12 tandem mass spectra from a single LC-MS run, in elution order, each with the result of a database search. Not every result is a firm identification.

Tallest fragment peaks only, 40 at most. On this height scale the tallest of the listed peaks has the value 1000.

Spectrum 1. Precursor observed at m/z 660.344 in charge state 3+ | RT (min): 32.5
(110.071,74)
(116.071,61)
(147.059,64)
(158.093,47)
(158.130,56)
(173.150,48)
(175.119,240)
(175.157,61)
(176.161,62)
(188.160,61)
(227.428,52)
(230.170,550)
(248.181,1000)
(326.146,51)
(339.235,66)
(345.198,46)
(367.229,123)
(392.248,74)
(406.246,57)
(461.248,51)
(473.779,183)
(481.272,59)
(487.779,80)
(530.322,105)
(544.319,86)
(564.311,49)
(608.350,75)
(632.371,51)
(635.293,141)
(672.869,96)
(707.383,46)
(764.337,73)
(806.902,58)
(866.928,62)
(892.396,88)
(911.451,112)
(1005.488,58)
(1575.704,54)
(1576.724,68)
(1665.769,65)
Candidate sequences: none found

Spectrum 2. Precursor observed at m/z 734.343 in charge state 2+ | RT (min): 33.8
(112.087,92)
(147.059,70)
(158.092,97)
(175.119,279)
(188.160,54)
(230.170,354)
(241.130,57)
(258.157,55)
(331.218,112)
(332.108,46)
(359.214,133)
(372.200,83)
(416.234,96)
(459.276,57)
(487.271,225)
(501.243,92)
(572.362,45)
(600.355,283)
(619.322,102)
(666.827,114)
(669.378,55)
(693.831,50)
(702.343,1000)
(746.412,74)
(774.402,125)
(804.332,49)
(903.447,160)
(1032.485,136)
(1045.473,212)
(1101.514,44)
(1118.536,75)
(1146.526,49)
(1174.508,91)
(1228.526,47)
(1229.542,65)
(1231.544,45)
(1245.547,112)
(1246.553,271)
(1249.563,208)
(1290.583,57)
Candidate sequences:
* [+229.1629]-EGALC[+71.0371]EENM[+15.9949]R (90%)
Taxon: Homo sapiens
Annotation:
(112.087,92) (imm R-NH3)
(147.059,70) (?)
(158.092,97) (y1-NH3)
(175.119,279) (y1)
(188.160,54) (?)
(230.170,354) (intact tag)
(241.130,57) (?)
(258.157,55) (y2-CH4SO)
(331.218,112) (a1)
(332.108,46) (?)
(359.214,133) (b1)
(372.200,83) (y3-CH4SO)
(416.234,96) (b2)
(459.276,57) (a3)
(487.271,225) (b3)
(501.243,92) (y4-CH4SO)
(572.362,45) (a4)
(600.355,283) (b4)
(619.322,102) (?)
(666.827,114) (?)
(669.378,55) (?)
(693.831,50) (?)
(702.343,1000) (precursor-CH4SO^2)
(746.412,74) (a5)
(774.402,125) (b5)
(804.332,49) (y6-CH4SO)
(903.447,160) (b6)
(1032.485,136) (b7)
(1045.473,212) (y9-CH4SO)
(1101.514,44) (?)
(1118.536,75) (a8)
(1146.526,49) (b8)
(1174.508,91) (?)
(1228.526,47) (?)
(1229.542,65) (?)
(1231.544,45) (?)
(1245.547,112) (?)
(1246.553,271) (?)
(1249.563,208) (?)
(1290.583,57) (?)

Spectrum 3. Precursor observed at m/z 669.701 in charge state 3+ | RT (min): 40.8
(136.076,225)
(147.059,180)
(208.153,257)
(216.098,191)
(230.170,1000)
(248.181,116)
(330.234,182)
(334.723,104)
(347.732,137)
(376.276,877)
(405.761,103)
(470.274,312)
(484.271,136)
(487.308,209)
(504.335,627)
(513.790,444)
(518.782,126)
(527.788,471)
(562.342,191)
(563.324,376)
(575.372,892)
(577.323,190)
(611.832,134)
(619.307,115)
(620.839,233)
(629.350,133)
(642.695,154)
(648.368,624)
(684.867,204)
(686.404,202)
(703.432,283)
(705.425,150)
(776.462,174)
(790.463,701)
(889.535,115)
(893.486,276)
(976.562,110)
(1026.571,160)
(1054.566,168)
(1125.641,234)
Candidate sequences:
* [+229.1629]-M[+15.9949]RPGVAC[+71.0371]SVSQAQK[+229.1629] (90%)
Taxon: Homo sapiens
Annotation:
(136.076,225) (?)
(147.059,180) (?)
(208.153,257) (?)
(216.098,191) (?)
(230.170,1000) (intact tag)
(248.181,116) (?)
(330.234,182) (?)
(334.723,104) (?)
(347.732,137) (?)
(376.276,877) (y1)
(405.761,103) (?)
(470.274,312) (?)
(484.271,136) (?)
(487.308,209) (y2-NH3)
(504.335,627) (y2)
(513.790,444) (?)
(518.782,126) (?)
(527.788,471) (?)
(562.342,191) (?)
(563.324,376) (?)
(575.372,892) (y3)
(577.323,190) (?)
(611.832,134) (?)
(619.307,115) (?)
(620.839,233) (?)
(629.350,133) (?)
(642.695,154) (?)
(648.368,624) (precursor-CH4SO^3)
(684.867,204) (?)
(686.404,202) (y4-NH3)
(703.432,283) (y4)
(705.425,150) (?)
(776.462,174) (?)
(790.463,701) (y5)
(889.535,115) (y6)
(893.486,276) (?)
(976.562,110) (y7)
(1026.571,160) (?)
(1054.566,168) (b8-CH4SO)
(1125.641,234) (?)

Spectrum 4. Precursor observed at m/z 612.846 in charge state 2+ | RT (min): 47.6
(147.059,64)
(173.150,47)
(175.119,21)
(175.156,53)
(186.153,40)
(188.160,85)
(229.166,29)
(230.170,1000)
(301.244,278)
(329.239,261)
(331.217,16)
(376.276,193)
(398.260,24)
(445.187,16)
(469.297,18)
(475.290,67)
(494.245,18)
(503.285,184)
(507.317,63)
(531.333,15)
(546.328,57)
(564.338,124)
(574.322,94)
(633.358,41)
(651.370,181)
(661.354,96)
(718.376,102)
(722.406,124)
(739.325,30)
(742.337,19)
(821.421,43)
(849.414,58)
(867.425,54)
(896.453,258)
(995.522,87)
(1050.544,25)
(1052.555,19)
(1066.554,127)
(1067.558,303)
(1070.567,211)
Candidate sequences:
* [+229.1629]-VC[+71.0371]ASGMK[+229.1629] (90%)
Taxon: Homo sapiens
Annotation:
(147.059,64) (?)
(173.150,47) (?)
(175.119,21) (?)
(175.156,53) (?)
(186.153,40) (?)
(188.160,85) (?)
(229.166,29) (?)
(230.170,1000) (intact tag)
(301.244,278) (a1)
(329.239,261) (b1)
(331.217,16) (?)
(376.276,193) (y1)
(398.260,24) (?)
(445.187,16) (?)
(469.297,18) (?)
(475.290,67) (a2)
(494.245,18) (?)
(503.285,184) (b2)
(507.317,63) (y2)
(531.333,15) (?)
(546.328,57) (a3)
(564.338,124) (y3)
(574.322,94) (b3)
(633.358,41) (y4-H2O)
(651.370,181) (y4)
(661.354,96) (b4)
(718.376,102) (b5)
(722.406,124) (y5)
(739.325,30) (?)
(742.337,19) (?)
(821.421,43) (a6)
(849.414,58) (b6)
(867.425,54) (?)
(896.453,258) (y6)
(995.522,87) (?)
(1050.544,25) (?)
(1052.555,19) (?)
(1066.554,127) (?)
(1067.558,303) (?)
(1070.567,211) (?)

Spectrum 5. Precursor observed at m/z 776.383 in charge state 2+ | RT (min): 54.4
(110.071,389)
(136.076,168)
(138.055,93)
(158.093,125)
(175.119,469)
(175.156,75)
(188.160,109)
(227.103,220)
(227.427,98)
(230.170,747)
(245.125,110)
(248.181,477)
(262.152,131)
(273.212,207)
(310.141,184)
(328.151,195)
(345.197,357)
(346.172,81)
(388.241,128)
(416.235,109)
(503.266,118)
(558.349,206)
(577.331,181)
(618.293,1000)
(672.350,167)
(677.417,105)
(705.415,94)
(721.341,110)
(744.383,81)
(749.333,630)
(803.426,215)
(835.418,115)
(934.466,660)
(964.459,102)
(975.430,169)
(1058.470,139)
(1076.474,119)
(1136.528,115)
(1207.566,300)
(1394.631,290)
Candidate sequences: not identified

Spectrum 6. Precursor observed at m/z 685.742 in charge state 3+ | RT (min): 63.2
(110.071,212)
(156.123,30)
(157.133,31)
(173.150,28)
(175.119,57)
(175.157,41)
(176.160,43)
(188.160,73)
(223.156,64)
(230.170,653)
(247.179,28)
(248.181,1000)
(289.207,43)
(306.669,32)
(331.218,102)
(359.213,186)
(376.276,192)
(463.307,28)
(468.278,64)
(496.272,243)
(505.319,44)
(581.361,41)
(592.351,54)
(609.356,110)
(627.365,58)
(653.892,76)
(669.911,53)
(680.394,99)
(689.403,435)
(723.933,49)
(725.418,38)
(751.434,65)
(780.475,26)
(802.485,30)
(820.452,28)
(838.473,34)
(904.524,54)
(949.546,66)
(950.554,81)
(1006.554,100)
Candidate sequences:
* [+229.1629]-IHEATGMPAGK[+229.1629]QK[+229.1629] (50%)
Annotation:
(110.071,212) (imm H)
(156.123,30) (?)
(157.133,31) (?)
(173.150,28) (?)
(175.119,57) (?)
(175.157,41) (?)
(176.160,43) (?)
(188.160,73) (?)
(223.156,64) (?)
(230.170,653) (intact tag)
(247.179,28) (?)
(248.181,1000) (?)
(289.207,43) (?)
(306.669,32) (?)
(331.218,102) (?)
(359.213,186) (?)
(376.276,192) (y1)
(463.307,28) (?)
(468.278,64) (?)
(496.272,243) (?)
(505.319,44) (?)
(581.361,41) (a3)
(592.351,54) (?)
(609.356,110) (b3)
(627.365,58) (?)
(653.892,76) (?)
(669.911,53) (?)
(680.394,99) (b4)
(689.403,435) (?)
(723.933,49) (y10^2)
(725.418,38) (?)
(751.434,65) (?)
(780.475,26) (?)
(802.485,30) (?)
(820.452,28) (b6-H2O)
(838.473,34) (?)
(904.524,54) (?)
(949.546,66) (?)
(950.554,81) (?)
(1006.554,100) (?)

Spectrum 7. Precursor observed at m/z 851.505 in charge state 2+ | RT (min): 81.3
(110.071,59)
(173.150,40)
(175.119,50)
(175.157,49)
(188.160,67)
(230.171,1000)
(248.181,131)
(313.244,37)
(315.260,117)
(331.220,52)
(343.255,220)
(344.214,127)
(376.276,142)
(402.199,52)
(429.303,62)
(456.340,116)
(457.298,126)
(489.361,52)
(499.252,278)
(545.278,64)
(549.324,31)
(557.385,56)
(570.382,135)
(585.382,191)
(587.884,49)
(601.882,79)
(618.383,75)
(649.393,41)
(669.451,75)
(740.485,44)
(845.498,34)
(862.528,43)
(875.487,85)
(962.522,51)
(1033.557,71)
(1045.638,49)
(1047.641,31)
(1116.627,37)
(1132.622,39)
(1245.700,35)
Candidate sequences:
* [+229.1629]-NILVASPEC[+71.0371]VK[+229.1629] (90%)
Taxon: Homo sapiens
Annotation:
(110.071,59) (?)
(173.150,40) (?)
(175.119,50) (?)
(175.157,49) (?)
(188.160,67) (?)
(230.171,1000) (intact tag)
(248.181,131) (?)
(313.244,37) (?)
(315.260,117) (?)
(331.220,52) (?)
(343.255,220) (?)
(344.214,127) (b1)
(376.276,142) (y1)
(402.199,52) (?)
(429.303,62) (a2)
(456.340,116) (?)
(457.298,126) (b2)
(489.361,52) (?)
(499.252,278) (?)
(545.278,64) (?)
(549.324,31) (?)
(557.385,56) (?)
(570.382,135) (b3)
(585.382,191) (?)
(587.884,49) (?)
(601.882,79) (?)
(618.383,75) (?)
(649.393,41) (y3)
(669.451,75) (b4)
(740.485,44) (b5)
(845.498,34) (?)
(862.528,43) (?)
(875.487,85) (y5)
(962.522,51) (y6)
(1033.557,71) (y7)
(1045.638,49) (?)
(1047.641,31) (?)
(1116.627,37) (?)
(1132.622,39) (y8)
(1245.700,35) (y9)

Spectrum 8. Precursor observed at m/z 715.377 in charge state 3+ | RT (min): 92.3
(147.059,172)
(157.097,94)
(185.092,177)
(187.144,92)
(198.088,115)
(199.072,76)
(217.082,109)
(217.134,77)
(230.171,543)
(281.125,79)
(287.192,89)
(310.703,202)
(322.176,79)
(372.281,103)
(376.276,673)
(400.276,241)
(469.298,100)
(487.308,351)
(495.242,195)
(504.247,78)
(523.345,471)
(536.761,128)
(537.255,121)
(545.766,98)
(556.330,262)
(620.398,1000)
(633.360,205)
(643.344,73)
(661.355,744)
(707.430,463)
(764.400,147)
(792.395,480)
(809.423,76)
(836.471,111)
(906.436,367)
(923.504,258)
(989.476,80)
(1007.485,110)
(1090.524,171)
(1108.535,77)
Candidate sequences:
* [+229.1629]-GISC[+71.0371]MNTTLSESPFK[+229.1629] (90%)
Taxon: Homo sapiens
Annotation:
(147.059,172) (?)
(157.097,94) (internal SP-CO)
(185.092,177) (internal SP)
(187.144,92) (?)
(198.088,115) (?)
(199.072,76) (internal SE-H2O)
(217.082,109) (internal SE)
(217.134,77) (?)
(230.171,543) (intact tag)
(281.125,79) (?)
(287.192,89) (b1)
(310.703,202) (y3^2)
(322.176,79) (?)
(372.281,103) (a2)
(376.276,673) (y1)
(400.276,241) (b2)
(469.298,100) (b3-H2O)
(487.308,351) (b3)
(495.242,195) (?)
(504.247,78) (?)
(523.345,471) (y2)
(536.761,128) (?)
(537.255,121) (?)
(545.766,98) (?)
(556.330,262) (?)
(620.398,1000) (y3)
(633.360,205) (a4)
(643.344,73) (b4-H2O)
(661.355,744) (b4)
(707.430,463) (y4)
(764.400,147) (a5)
(792.395,480) (b5)
(809.423,76) (?)
(836.471,111) (y5)
(906.436,367) (b6)
(923.504,258) (y6)
(989.476,80) (b7-H2O)
(1007.485,110) (b7)
(1090.524,171) (b8-H2O)
(1108.535,77) (b8)

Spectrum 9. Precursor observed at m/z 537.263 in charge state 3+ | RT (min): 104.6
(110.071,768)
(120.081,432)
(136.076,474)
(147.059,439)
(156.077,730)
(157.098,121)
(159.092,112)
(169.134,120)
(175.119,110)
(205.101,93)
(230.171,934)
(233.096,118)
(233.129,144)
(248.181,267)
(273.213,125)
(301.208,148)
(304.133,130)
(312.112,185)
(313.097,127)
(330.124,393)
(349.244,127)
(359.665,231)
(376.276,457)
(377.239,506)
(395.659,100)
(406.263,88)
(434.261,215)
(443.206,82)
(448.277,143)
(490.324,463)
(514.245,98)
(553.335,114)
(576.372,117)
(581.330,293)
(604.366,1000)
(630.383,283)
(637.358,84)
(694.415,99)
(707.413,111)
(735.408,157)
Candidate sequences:
* [+229.1629]-FLNMETMALC[+71.0371]H (90%)
Taxon: Homo sapiens
Annotation:
(110.071,768) (imm H)
(120.081,432) (imm F)
(136.076,474) (?)
(147.059,439) (?)
(156.077,730) (y1)
(157.098,121) (?)
(159.092,112) (?)
(169.134,120) (?)
(175.119,110) (?)
(205.101,93) (internal TM-CO)
(230.171,934) (intact tag)
(233.096,118) (internal TM)
(233.129,144) (?)
(248.181,267) (?)
(273.213,125) (?)
(301.208,148) (?)
(304.133,130) (internal TMA)
(312.112,185) (y2-H2O)
(313.097,127) (?)
(330.124,393) (y2)
(349.244,127) (a1)
(359.665,231) (?)
(376.276,457) (?)
(377.239,506) (b1)
(395.659,100) (?)
(406.263,88) (?)
(434.261,215) (?)
(443.206,82) (y3)
(448.277,143) (?)
(490.324,463) (b2)
(514.245,98) (y4)
(553.335,114) (?)
(576.372,117) (a3)
(581.330,293) (?)
(604.366,1000) (b3)
(630.383,283) (?)
(637.358,84) (?)
(694.415,99) (?)
(707.413,111) (a4)
(735.408,157) (b4)

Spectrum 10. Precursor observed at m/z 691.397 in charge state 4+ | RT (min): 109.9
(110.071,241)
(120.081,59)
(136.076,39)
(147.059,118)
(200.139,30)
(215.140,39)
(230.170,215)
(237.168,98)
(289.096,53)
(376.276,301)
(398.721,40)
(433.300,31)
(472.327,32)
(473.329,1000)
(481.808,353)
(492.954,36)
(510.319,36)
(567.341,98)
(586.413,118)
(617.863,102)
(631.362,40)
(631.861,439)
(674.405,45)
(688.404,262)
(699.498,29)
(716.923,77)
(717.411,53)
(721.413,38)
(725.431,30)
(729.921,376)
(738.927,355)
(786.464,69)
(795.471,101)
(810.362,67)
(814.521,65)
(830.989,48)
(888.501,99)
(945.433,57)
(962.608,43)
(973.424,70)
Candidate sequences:
* [+229.1629]-K[+229.1629]FLDGNELTLADC[+71.0371]NLLPK[+229.1629] (90%)
Taxon: Homo sapiens
Annotation:
(110.071,241) (?)
(120.081,59) (imm F)
(136.076,39) (?)
(147.059,118) (?)
(200.139,30) (?)
(215.140,39) (internal LT)
(230.170,215) (intact tag)
(237.168,98) (y2^2)
(289.096,53) (internal C[+71.0371]N)
(376.276,301) (y1)
(398.721,40) (?)
(433.300,31) (?)
(472.327,32) (?)
(473.329,1000) (y2)
(481.808,353) (b4^2)
(492.954,36) (?)
(510.319,36) (b5^2)
(567.341,98) (b6^2)
(586.413,118) (y3)
(617.863,102) (?)
(631.362,40) (?)
(631.861,439) (b7^2)
(674.405,45) (?)
(688.404,262) (b8^2)
(699.498,29) (y4)
(716.923,77) (?)
(717.411,53) (?)
(721.413,38) (?)
(725.431,30) (?)
(729.921,376) (b9-H2O^2)
(738.927,355) (b9^2)
(786.464,69) (b10-H2O^2)
(795.471,101) (b10^2)
(810.362,67) (?)
(814.521,65) (?)
(830.989,48) (b11^2)
(888.501,99) (b12^2)
(945.433,57) (?)
(962.608,43) (b4)
(973.424,70) (?)

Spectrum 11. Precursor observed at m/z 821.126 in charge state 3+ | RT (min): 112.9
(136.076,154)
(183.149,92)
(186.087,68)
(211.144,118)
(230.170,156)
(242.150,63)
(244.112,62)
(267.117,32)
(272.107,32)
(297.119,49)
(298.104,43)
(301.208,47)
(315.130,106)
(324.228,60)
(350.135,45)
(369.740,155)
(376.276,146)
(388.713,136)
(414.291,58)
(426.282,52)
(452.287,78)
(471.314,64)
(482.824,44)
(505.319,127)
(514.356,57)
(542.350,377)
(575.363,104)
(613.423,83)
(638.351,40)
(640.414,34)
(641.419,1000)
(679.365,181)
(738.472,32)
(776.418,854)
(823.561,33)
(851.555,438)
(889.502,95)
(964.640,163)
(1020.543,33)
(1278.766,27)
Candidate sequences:
* [+229.1629]-AIGAVPLIQGEYMIPC[+71.0371]EK[+229.1629] (90%)
Taxon: Homo sapiens
Annotation:
(136.076,154) (imm Y)
(183.149,92) (internal PL-CO)
(186.087,68) (internal QG)
(211.144,118) (internal PL)
(230.170,156) (intact tag)
(242.150,63) (internal IQ)
(244.112,62) (internal PC[+71.0371]-CO)
(267.117,32) (?)
(272.107,32) (internal PC[+71.0371])
(297.119,49) (internal QGE-H2O)
(298.104,43) (?)
(301.208,47) (b1)
(315.130,106) (internal QGE)
(324.228,60) (internal PLI)
(350.135,45) (internal GEY)
(369.740,155) (?)
(376.276,146) (y1)
(388.713,136) (y4^2)
(414.291,58) (b2)
(426.282,52) (?)
(452.287,78) (internal PLIQ)
(471.314,64) (b3)
(482.824,44) (?)
(505.319,127) (y2)
(514.356,57) (a4)
(542.350,377) (b4)
(575.363,104) (?)
(613.423,83) (a5)
(638.351,40) (internal PLIQGE)
(640.414,34) (?)
(641.419,1000) (b5)
(679.365,181) (y3)
(738.472,32) (b6)
(776.418,854) (y4)
(823.561,33) (a7)
(851.555,438) (b7)
(889.502,95) (y5)
(964.640,163) (b8)
(1020.543,33) (y6)
(1278.766,27) (b11)

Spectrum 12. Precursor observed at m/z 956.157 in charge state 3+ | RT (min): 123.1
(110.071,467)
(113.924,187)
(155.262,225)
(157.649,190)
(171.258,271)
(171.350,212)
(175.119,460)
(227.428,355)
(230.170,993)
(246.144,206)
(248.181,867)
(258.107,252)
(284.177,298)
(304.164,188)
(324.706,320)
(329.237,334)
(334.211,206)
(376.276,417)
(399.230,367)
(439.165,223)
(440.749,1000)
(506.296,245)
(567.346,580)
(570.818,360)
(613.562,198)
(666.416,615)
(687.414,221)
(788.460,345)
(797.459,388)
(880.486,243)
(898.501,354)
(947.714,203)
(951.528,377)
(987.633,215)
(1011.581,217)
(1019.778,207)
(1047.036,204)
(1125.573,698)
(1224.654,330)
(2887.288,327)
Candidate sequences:
* [+229.1629]-VHTVMTLEQQDMVC[+71.0371]YTAQTLVR (90%)
Taxon: Homo sapiens
Annotation:
(110.071,467) (imm H)
(113.924,187) (?)
(155.262,225) (?)
(157.649,190) (?)
(171.258,271) (?)
(171.350,212) (?)
(175.119,460) (y1)
(227.428,355) (?)
(230.170,993) (intact tag)
(246.144,206) (?)
(248.181,867) (?)
(258.107,252) (internal EQ)
(284.177,298) (b3^2)
(304.164,188) (?)
(324.706,320) (b4-H2O^2)
(329.237,334) (b1)
(334.211,206) (?)
(376.276,417) (?)
(399.230,367) (b5^2)
(439.165,223) (internal C[+71.0371]YT)
(440.749,1000) (b6-H2O^2)
(506.296,245) (b7^2)
(567.346,580) (b3)
(570.818,360) (b8^2)
(613.562,198) (?)
(666.416,615) (b4)
(687.414,221) (y6)
(788.460,345) (y7)
(797.459,388) (b5)
(880.486,243) (b6-H2O)
(898.501,354) (b6)
(947.714,203) (?)
(951.528,377) (y8)
(987.633,215) (?)
(1011.581,217) (b7)
(1019.778,207) (?)
(1047.036,204) (?)
(1125.573,698) (y9)
(1224.654,330) (y10)
(2887.288,327) (?)

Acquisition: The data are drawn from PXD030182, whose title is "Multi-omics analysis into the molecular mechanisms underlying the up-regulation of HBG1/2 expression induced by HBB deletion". Sample from Homo sapiens. Sample conditions: strain: HUDEP2; material: cells; mixed conditions: wild type and HBB knockout. The digestion used trypsin. Setup: LTQ Orbitrap, HCD.